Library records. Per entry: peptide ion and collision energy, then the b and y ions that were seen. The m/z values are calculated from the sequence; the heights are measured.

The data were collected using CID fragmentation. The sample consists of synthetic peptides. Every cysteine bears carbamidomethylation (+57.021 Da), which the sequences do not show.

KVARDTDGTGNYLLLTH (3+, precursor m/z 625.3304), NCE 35
257.124 : 150 (y_2)
285.672 : 20 (b_5++)
370.208 : 180 (y_3)
380.224 : 20 (y_6++)
393.709 : 240 (b_7++)
422.220 : 20 (b_8++)
437.245 : 10 (y_7++)
455.309 : 50 (b_4)
465.756 : 50 (y_8++)
472.743 : 130 (b_9++)
483.293 : 460 (y_4)
501.254 : 100 (b_10++)
516.280 : 10 (y_9++)
544.790 : 40 (y_10++)
558.276 : 280 (b_11++)
570.336 : 60 (b_5)
596.377 : 560 (y_5)
602.304 : 20 (y_11++)
639.807 : 270 (b_12++)
652.828 : 40 (y_12++)
671.383 : 20 (b_6)
696.349 : 430 (b_13++)
752.891 : 400 (b_14++)
759.440 : 270 (y_6)
786.410 : 130 (b_7)
788.392 : 20 (y_14++)
809.433 : 390 (b_15++)
823.910 : 380 (y_15++)
843.432 : 100 (b_8)
859.957 : 590 (b_16++)
873.483 : 1000 (y_7)
930.504 : 180 (y_8)
944.480 : 50 (b_9)
1001.501 : 40 (b_10)
1031.552 : 20 (y_9)
1088.573 : 130 (y_10)
1115.544 : 30 (b_11)
1278.607 : 20 (b_12)

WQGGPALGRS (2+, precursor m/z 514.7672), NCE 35
300.677 : 210 (y_6++)
315.145 : 250 (b_2)
319.172 : 110 (y_3)
372.167 : 30 (b_3)
421.728 : 20 (y_9++)
429.188 : 50 (b_4)
432.257 : 40 (y_4)
462.246 : 60 (b_9++)
503.294 : 30 (y_5)
597.278 : 10 (b_6)
600.346 : 190 (y_6)
657.368 : 70 (y_7)
710.362 : 40 (b_7)
714.389 : 1000 (y_8)
842.448 : 30 (y_9)

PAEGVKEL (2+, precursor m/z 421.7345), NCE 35
132.102 : 80 (y_1)
169.097 : 550 (b_2)
261.145 : 70 (y_2)
291.666 : 20 (b_6++)
298.140 : 430 (b_3)
355.161 : 160 (b_4)
356.187 : 930 (b_7++)
373.208 : 20 (y_7++)
389.239 : 330 (y_3)
454.230 : 570 (b_5)
488.308 : 80 (y_4)
545.329 : 600 (y_5)
582.325 : 350 (b_6)
674.372 : 1000 (y_6)
711.367 : 170 (b_7)
745.409 : 530 (y_7)

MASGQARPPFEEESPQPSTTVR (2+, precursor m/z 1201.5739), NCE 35
375.235 : 10 (y_3)
475.197 : 10 (b_5)
476.283 : 20 (y_4)
546.234 : 30 (b_6)
615.802 : 20 (y_11++)
660.367 : 160 (y_6)
702.335 : 460 (b_7)
788.426 : 20 (y_7)
799.388 : 20 (b_8)
850.910 : 250 (y_15++)
871.894 : 40 (b_16++)
885.479 : 260 (y_8)
920.420 : 40 (b_17++)
928.961 : 100 (y_16++)
963.936 : 10 (b_18++)
964.479 : 120 (y_17++)
972.511 : 920 (y_9)
1028.508 : 30 (y_18++)
1043.509 : 90 (b_10)
1057.019 : 60 (y_19++)
1100.535 : 150 (y_20++)
1101.553 : 340 (y_10)
1114.518 : 20 (b_21++)
1136.054 : 30 (y_21++)
1172.552 : 500 (b_11)
1230.596 : 410 (y_11)
1301.594 : 360 (b_12)
1359.639 : 70 (y_12)
1430.637 : 730 (b_13)
1506.707 : 60 (y_13)
1517.669 : 250 (b_14)
1603.760 : 80 (y_14)
1614.722 : 10 (b_15)
1700.813 : 1000 (y_15)
1742.780 : 350 (b_16)
1839.833 : 30 (b_17)
1926.865 : 30 (b_18)
1927.951 : 30 (y_17)

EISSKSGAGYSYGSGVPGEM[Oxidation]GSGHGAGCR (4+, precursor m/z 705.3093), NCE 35
329.148 : 20 (y_6++)
380.695 : 20 (b_8++)
430.177 : 100 (y_13+++)
463.208 : 20 (y_4)
482.207 : 10 (y_15+++)
503.203 : 10 (y_10++)
511.217 : 10 (y_16+++)
530.225 : 10 (y_17+++)
534.254 : 20 (b_11++)
545.293 : 20 (b_5)
567.724 : 20 (y_11++)
584.579 : 50 (y_18+++)
596.235 : 30 (y_12++)
613.590 : 90 (y_19+++)
615.786 : 50 (b_12++)
632.325 : 70 (b_6)
644.761 : 1000 (y_13++)
657.289 : 40 (y_6)
667.944 : 90 (y_20+++)
687.812 : 210 (b_14++)
689.346 : 50 (b_7)
694.296 : 90 (y_14++)
714.310 : 20 (y_7)
716.323 : 10 (b_15++)
722.806 : 150 (y_15++)
729.637 : 10 (y_23+++)
758.648 : 10 (y_24+++)
765.857 : 300 (b_16++)
767.003 : 150 (b_24+++)
786.010 : 40 (b_25+++)
794.833 : 380 (y_17++)
801.342 : 20 (y_8)
809.689 : 10 (b_26+++)
814.384 : 60 (b_17++)
828.696 : 20 (b_27+++)
830.357 : 20 (y_26+++)
842.894 : 30 (b_18++)
858.364 : 10 (y_9)
859.368 : 140 (y_27+++)
876.365 : 90 (y_18++)
897.062 : 10 (y_28+++)
919.881 : 40 (y_19++)
980.468 : 30 (b_10)
1067.500 : 20 (b_11)
1214.030 : 10 (b_26++)

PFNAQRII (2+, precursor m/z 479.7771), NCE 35
245.128 : 320 (b_2)
357.688 : 390 (b_6++)
359.171 : 200 (b_3)
401.287 : 130 (y_3)
414.230 : 900 (b_7++)
430.208 : 110 (b_4)
431.251 : 40 (y_7++)
529.346 : 210 (y_4)
558.267 : 40 (b_5)
600.383 : 260 (y_5)
714.426 : 1000 (y_6)
827.452 : 70 (b_7)
861.494 : 140 (y_7)

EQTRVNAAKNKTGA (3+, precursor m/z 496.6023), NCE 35
309.682 : 200 (y_6++)
345.201 : 300 (y_7++)
380.719 : 300 (y_8++)
400.206 : 100 (b_7++)
435.725 : 300 (b_8++)
437.741 : 200 (y_9++)
487.275 : 200 (y_10++)
556.794 : 200 (b_10++)
565.325 : 200 (y_11++)
615.849 : 1000 (y_12++)
618.357 : 800 (y_6)
620.841 : 500 (b_11++)
671.365 : 300 (b_12++)
679.879 : 200 (y_13++)
689.394 : 400 (y_7)
699.876 : 100 (b_13++)
728.369 : 100 (b_6)
760.431 : 100 (y_8)
870.443 : 300 (b_8)

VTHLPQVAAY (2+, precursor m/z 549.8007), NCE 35
182.081 : 160 (y_1)
253.118 : 150 (y_2)
324.155 : 60 (y_3)
338.182 : 20 (b_3)
388.227 : 10 (b_7++)
423.224 : 210 (y_4)
449.743 : 10 (y_8++)
451.266 : 100 (b_4)
459.264 : 1000 (b_9++)
648.335 : 80 (y_6)
676.378 : 180 (b_6)
775.446 : 190 (b_7)
846.483 : 350 (b_8)
917.520 : 330 (b_9)

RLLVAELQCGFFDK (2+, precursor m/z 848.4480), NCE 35
262.140 : 145 (y_2)
270.192 : 24 (b_2)
383.277 : 120 (b_3)
398.258 : 36 (b_7++)
409.208 : 422 (y_3)
462.287 : 24 (b_8++)
482.345 : 253 (b_4)
507.739 : 36 (y_8++)
542.303 : 60 (b_9++)
553.382 : 253 (b_5)
556.277 : 145 (y_4)
570.813 : 120 (b_10++)
572.261 : 36 (y_9++)
607.779 : 24 (y_10++)
613.298 : 337 (y_5)
644.348 : 60 (b_11++)
657.313 : 12 (y_11++)
682.425 : 940 (b_6)
713.855 : 84 (y_12++)
717.882 : 72 (b_12++)
770.397 : 36 (y_13++)
773.329 : 626 (y_6)
775.395 : 169 (b_13++)
795.509 : 687 (b_7)
901.387 : 108 (y_7)
923.567 : 1000 (b_8)
1014.471 : 494 (y_8)
1083.598 : 361 (b_9)
1140.619 : 434 (b_10)
1143.514 : 145 (y_9)
1214.551 : 241 (y_10)
1287.688 : 771 (b_11)
1313.620 : 84 (y_11)
1426.703 : 72 (y_12)
1434.756 : 482 (b_12)
1539.788 : 84 (y_13)
1549.783 : 639 (b_13)

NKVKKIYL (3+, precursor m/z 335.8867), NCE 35
132.102 : 120 (y_1)
243.145 : 30 (b_2)
295.165 : 50 (y_2)
299.705 : 30 (b_5++)
342.214 : 30 (b_3)
356.247 : 60 (b_6++)
382.257 : 200 (y_6++)
437.779 : 620 (b_7++)
446.305 : 1000 (y_7++)
470.309 : 10 (b_4)
536.344 : 50 (y_4)
664.439 : 20 (y_5)

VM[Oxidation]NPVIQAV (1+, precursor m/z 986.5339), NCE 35
361.154 : 30 (b_3)
430.266 : 20 (y_4)
458.207 : 30 (b_4)
529.334 : 30 (y_5)
557.275 : 110 (b_5)
626.387 : 270 (y_6)
670.359 : 520 (b_6)
740.430 : 120 (y_7)
798.418 : 610 (b_7)
869.455 : 1000 (b_8)
887.466 : 20 (y_8)

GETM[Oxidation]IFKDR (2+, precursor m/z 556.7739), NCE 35
175.119 : 184 (y_1)
187.071 : 20 (b_2)
288.119 : 41 (b_3)
290.146 : 82 (y_2)
413.218 : 102 (y_6++)
418.241 : 102 (y_3)
435.154 : 41 (b_4)
463.742 : 612 (y_7++)
528.263 : 326 (y_8++)
548.238 : 1000 (b_5)
565.309 : 306 (y_4)
678.393 : 204 (y_5)
695.307 : 41 (b_6)
823.402 : 20 (b_7)
825.429 : 61 (y_6)
926.476 : 41 (y_7)
938.429 : 306 (b_8)

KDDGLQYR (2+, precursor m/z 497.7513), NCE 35
175.119 : 40 (y_1)
244.129 : 80 (b_2)
329.164 : 50 (b_6++)
338.182 : 90 (y_2)
359.156 : 220 (b_3)
410.695 : 30 (b_7++)
416.178 : 10 (b_4)
433.704 : 20 (y_7++)
466.241 : 170 (y_3)
529.262 : 30 (b_5)
579.325 : 40 (y_4)
636.346 : 510 (y_5)
657.320 : 40 (b_6)
751.373 : 450 (y_6)
820.384 : 40 (b_7)
866.400 : 1000 (y_7)

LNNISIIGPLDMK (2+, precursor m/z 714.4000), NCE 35
228.134 : 60 (b_2)
278.153 : 50 (y_2)
342.177 : 130 (b_3)
393.180 : 70 (y_3)
455.261 : 200 (b_4)
542.293 : 50 (b_5)
600.836 : 20 (y_11++)
603.317 : 260 (y_5)
655.377 : 160 (b_6)
657.858 : 10 (y_12++)
660.339 : 950 (y_6)
768.461 : 200 (b_7)
773.423 : 600 (y_7)
825.483 : 80 (b_8)
886.507 : 190 (y_8)
973.539 : 1000 (y_9)
1035.620 : 50 (b_10)
1086.623 : 100 (y_10)
1150.647 : 100 (b_11)
1200.666 : 110 (y_11)
1281.687 : 30 (b_12)